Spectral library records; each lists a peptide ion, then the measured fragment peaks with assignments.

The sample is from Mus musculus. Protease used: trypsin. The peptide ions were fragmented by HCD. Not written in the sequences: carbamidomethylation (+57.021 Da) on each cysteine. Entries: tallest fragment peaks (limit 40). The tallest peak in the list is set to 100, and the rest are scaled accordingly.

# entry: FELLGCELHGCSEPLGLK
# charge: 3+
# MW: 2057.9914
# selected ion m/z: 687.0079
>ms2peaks
102.055,7% [imm(E)]
110.072,12% [imm(H)]
120.081,100% [imm(F)]
129.102,18% [y1-18]
130.087,11% [y1-17]
136.076,9%
147.113,17% [y1]
159.091,4%
171.149,6%
175.119,7%
186.091,8%
199.181,12%
218.059,8% [int(GC)]
225.232,8%
249.123,81% [a2]
260.197,8% [y2]
268.166,7% [int(PLG)]
277.118,94% [b2]
317.219,20% [y3]
347.102,10% [int(GCE)]
390.202,24% [b3]
452.216,7%
527.355,31% [y5]
549.274,9% [y10^2]
565.300,6%
572.339,6%
597.244,7%
636.336,15%
743.432,6% [y7]
749.421,9%
778.863,28% [y14^2]
835.406,20% [y15^2]
891.948,12% [y16^2]
939.550,6%
957.464,4%
960.481,39% [y9]
1030.369,8%
1091.596,7%
1097.542,29% [y10]
1240.508,4%
END
Conf.: 0.90

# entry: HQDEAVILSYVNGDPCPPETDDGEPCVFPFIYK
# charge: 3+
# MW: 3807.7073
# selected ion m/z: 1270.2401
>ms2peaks
136.076,17% [imm(Y)]
147.113,14% [y1]
230.096,16% [int(PC-28)]
245.129,14% [int(FP)]
258.091,28% [int(PC)]
310.176,33% [y2]
324.155,12% [int(PPE)]
341.244,11%
357.159,12% [int(PCV)]
358.212,14% [int(PFI)]
423.261,11% [y3]
504.228,11% [int(PCVF)]
540.231,11% [int(PPETD)]
581.233,28% [b5]
652.307,11% [a6]
655.259,19% [int(PPETDD)]
667.382,83% [y5]
680.300,58% [b6]
765.388,12% [a7]
793.384,53% [b7]
814.451,32% [y6]
841.323,34%
906.466,42% [b8]
975.490,15% [b9-18]
993.504,14% [b9]
1005.961,70% [y17^2]
1006.463,100% [y17^2 M+1]
1098.407,13%
1138.552,17% [b10-18]
1156.566,14% [b10]
1170.602,52% [y9]
1206.743,12%
1255.632,26% [b11]
1344.548,18%
1356.663,16% [y11]
1541.728,22% [b14]
1542.720,24% [b14 M+1]
1798.807,12% [b16]
1799.810,15% [b16 M+1]
2010.911,13% [y17]
END
Conf.: 0.99

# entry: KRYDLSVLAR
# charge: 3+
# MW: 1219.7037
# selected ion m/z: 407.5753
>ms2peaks
100.462,7%
110.072,7%
120.081,29%
129.103,10%
136.076,83% [imm(Y)]
159.113,12%
175.119,49% [y1]
194.115,9%
207.114,10%
226.174,7%
226.185,8%
229.131,9% [y2-17]
246.157,39% [y2]
273.638,14% [b4-17^2]
283.145,15%
359.241,100% [y3]
389.255,31%
458.310,36% [y4]
503.294,35%
545.342,54% [y5]
546.270,28% [b4-17]
563.295,15% [b4]
676.378,8% [b5]
745.404,12% [b6-18]
746.389,14% [b6-17]
763.414,11% [b6]
END
Conf.: 0.99

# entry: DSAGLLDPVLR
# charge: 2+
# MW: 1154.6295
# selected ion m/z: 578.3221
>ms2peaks
120.081,2%
129.102,2%
133.086,59%
141.066,10%
143.118,3%
145.086,12%
148.129,2%
175.071,12% [a2]
175.096,6%
175.119,10% [y1]
177.112,25%
185.056,18% [b2-18]
203.066,7% [b2]
212.103,14%
216.098,2% [int(SAG)]
221.139,3%
225.812,6%
242.150,2% [int(AGL)]
244.094,3%
256.092,13% [b3-18]
313.114,6% [b4-18]
325.186,3%
331.125,18% [b4]
399.188,3%
416.214,3% [a5]
426.197,2% [b5-18]
444.209,3% [b5]
484.284,3%
484.324,100% [y4]
599.350,19% [y5]
618.357,8%
712.436,37% [y6]
717.425,3%
740.371,3%
825.519,8% [y7]
831.468,12%
882.539,24% [y8]
897.461,3%
944.555,2%
953.577,6% [y9]
END
Conf.: 0.99